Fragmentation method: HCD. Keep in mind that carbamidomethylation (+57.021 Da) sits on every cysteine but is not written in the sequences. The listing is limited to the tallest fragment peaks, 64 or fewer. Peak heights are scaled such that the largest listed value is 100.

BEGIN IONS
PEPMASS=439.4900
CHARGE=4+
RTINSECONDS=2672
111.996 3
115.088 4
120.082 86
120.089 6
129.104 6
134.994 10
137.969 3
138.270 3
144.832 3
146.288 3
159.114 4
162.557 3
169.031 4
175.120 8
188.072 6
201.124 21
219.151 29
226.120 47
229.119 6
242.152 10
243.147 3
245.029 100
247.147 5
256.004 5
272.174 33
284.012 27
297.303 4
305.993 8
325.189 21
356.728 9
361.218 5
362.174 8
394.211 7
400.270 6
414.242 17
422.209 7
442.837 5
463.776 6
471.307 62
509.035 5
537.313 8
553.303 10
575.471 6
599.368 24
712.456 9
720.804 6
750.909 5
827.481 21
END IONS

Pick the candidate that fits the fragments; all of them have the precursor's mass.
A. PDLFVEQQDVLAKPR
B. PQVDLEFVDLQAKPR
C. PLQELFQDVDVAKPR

B, that is, PQVDLEFVDLQAKPR. In terms of matched b and y ions, the counts are 6 for A, 14 for B and 5 for C.

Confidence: 90%
Fragment ions:
mz,ion
120.082,immonium F
175.120,y1
201.124,internal-DL-CO
219.151,internal-FV-CO
226.120,b2
229.119,internal-DL
242.152,internal-LQ
247.147,internal-FV
272.174,y2
325.189,b3
356.728,y6++
362.174,internal-FVD
400.270,y3
414.242,y7++
422.209,b4-H2O
463.776,y8++
471.307,y4
537.313,y9++
553.303,b5
599.368,y5
712.456,y6
827.481,y7